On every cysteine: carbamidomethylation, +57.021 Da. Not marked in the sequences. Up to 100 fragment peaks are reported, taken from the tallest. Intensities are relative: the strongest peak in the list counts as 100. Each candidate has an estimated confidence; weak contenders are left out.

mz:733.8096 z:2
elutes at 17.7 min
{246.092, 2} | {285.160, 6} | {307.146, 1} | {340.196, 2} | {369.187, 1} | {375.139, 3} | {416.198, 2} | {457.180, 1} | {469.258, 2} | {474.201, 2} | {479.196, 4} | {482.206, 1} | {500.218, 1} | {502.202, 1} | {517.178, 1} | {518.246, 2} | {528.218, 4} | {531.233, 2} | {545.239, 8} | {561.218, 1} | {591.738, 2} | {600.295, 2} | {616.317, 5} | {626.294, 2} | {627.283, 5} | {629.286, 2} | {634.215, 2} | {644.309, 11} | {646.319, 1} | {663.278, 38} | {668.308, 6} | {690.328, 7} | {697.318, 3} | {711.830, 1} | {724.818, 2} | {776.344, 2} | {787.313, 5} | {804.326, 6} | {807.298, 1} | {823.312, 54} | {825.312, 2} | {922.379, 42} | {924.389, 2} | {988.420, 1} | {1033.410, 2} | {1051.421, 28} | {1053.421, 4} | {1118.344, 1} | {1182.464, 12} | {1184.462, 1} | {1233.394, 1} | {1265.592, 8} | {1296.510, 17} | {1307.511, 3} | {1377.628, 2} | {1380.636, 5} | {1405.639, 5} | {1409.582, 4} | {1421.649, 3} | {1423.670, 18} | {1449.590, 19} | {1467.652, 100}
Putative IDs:
1. GLNMEVCPSGDCK (confidence 0.99)
Modifications: only the fixed ones
Formula: C57H95N17O22S3
Theoretical neutral mass: 1465.6000 Da
Matched intensity: 55%
Annotation: 307.15 is y2 +CK, 479.20 is y4 +GD, 663.28 is y6 +PS, 823.31 is y7 +C, 922.38 is y8 +V, 1051.42 is y9 +E, 1182.46 is y10 +M, 591.74 is y10++, 1296.51 is y11 +N, 1409.58 is y12 +L, 285.16 is b3 +GLN, 416.20 is b4 +M, 545.24 is b5 +E, 644.31 is b6 +V, 804.33 is b7 +C, 988.42 is b9 +PS, 1033.41 is y9-H2O, 528.22 is b5-NH3, 626.29 is b6-H2O, 627.28 is b6-NH3, 787.31 is b7-NH3, 616.32 is a6, 776.34 is a7, 246.09 is int(NM), 474.20 is int(NMEV)

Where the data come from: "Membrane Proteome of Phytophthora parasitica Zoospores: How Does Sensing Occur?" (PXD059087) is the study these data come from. The sample was sourced from Phytophthora nicotianae. The sample: material: zoospore flagella membrane fraction; time: zoospore stage; medium: V8 liquid medium, then 2% water agar for 7 days, zoospores released in water; extract: membrane-enriched (Mem-PER), SDS-PAGE gel band in-gel tryptic digest. Digest: trypsin. The mass spectrometer was timsTOF Pro.